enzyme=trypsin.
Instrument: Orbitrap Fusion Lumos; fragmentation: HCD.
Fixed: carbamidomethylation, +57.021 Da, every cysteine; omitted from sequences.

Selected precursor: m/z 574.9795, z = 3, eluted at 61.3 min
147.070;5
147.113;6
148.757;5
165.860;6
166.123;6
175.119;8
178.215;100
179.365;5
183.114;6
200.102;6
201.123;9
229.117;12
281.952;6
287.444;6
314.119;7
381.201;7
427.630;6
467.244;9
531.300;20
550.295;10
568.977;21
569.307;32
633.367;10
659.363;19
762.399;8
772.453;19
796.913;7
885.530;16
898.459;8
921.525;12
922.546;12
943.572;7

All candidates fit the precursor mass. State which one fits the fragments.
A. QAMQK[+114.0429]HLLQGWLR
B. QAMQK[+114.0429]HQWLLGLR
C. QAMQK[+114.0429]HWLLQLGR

Choose A, QAMQK[+114.0429]HLLQGWLR.

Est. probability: 99%
Fragment ions: 175.119 = y1, 200.102 = b2, 314.119 = b3-NH3, 467.244 = b7-H2O^2, 531.300 = y4, 568.977 = precursor-H2O^3, 569.307 = precursor-NH3^3, 659.363 = y5, 772.453 = y6, 885.530 = y7